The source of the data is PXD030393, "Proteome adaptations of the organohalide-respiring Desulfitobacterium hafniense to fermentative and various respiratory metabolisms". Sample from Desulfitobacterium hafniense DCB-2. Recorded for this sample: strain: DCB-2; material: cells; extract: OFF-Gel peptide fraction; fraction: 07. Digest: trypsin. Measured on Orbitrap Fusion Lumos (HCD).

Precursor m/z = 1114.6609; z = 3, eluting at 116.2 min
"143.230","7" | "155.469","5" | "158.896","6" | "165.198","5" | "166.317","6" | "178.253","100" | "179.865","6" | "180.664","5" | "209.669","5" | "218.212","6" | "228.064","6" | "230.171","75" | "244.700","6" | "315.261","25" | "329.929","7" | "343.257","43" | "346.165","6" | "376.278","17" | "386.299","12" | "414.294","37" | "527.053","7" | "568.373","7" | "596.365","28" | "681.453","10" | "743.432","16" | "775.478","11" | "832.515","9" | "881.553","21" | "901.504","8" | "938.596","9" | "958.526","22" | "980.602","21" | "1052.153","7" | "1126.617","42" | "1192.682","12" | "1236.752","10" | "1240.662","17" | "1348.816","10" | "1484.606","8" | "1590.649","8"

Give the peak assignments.
cleaved tag = 230.171, b1 = 343.257, y9 = 1126.617, b2 = 414.294, y3 = 596.365, a1 = 315.261, y7 = 958.526, b8 = 980.602, b13²⁺ = 881.553, y1 = 376.278, y10 = 1240.662, y4 = 743.432, b10 = 1192.682, a2 = 386.299, b11²⁺ = 775.478, b5 = 681.453, y6 = 901.504, b4 = 568.373

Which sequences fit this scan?
[+229.1629]-IAPGLGLEPDK[+229.1629]LVLVQNPAGGTFGYK[+229.1629] (99%)

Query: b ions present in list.
b1, b2, b4, b5, b8, b10, b11 and b13.

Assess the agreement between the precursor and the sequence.
The error is +7.2 ppm relative to the theoretical m/z of 1114.6529.

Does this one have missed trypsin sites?
Missed sites: 1, after K11.

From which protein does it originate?
Aldehyde oxidase and xanthine dehydrogenase molybdopterin binding (Dhaf_3146, B8G1B6), residues 400 to 425.